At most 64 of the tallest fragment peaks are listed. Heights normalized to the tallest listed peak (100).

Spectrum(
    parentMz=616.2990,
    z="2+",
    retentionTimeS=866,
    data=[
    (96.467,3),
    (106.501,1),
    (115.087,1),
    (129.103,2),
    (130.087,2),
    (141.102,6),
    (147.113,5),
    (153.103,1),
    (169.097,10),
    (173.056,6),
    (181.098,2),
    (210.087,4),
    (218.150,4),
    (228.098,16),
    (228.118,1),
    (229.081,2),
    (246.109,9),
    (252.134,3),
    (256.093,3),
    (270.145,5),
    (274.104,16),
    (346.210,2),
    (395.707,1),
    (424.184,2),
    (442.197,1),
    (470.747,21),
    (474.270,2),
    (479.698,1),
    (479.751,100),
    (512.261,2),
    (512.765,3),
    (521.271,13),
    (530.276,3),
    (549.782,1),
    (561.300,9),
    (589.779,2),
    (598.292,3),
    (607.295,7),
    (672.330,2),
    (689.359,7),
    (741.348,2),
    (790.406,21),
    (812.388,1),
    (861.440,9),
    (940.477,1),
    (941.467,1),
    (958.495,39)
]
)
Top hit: DGTPATQSQQAK - firm
Calculated monoisotopic mass: 1230.5840 Da
Precursor error: -0.5 ppm
Share of listed intensity explained: 87%
Source protein: Cyc-1 (WBGene00203480, A0A2A6BNR9)
Precursor neutral mass: 1230.583 Da
Annotation:
y1+	147.113
y2+	218.150
y3+	346.210
y4+	474.270
y5+	561.300
y6+	689.359
y7+	790.406
y7++	395.707
y8+	861.440
y9+	958.495
y9++	479.751
y10++	530.276
b2+	173.056
b3+	274.104
b5+	442.197
y1-H2O+	129.103
y1-NH3+	130.087
y6-NH3+	672.330
y9-NH3+	941.467
y9-H2O++	470.747
y10-H2O++	521.271
y11-H2O++	549.782
b3-H2O+	256.093
b5-H2O+	424.184
a3+	246.109
precursor-H2O++	607.295
int. PA-CO	141.102
int. PA	169.097
int. TPA-H2O	252.134
int. TPA	270.145

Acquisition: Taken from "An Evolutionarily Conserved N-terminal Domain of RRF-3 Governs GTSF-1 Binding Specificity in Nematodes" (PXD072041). The study's record names Caenorhabditis briggsae and Pristionchus pacificus. Sample conditions: material: whole animals (gravid adults); genotype: wild type; treatment: IgG control (rabbit IgG); time: adult; extract: immunoprecipitation. Protein cleavage by trypsin. Data were collected with HCD fragmentation on Q Exactive Plus.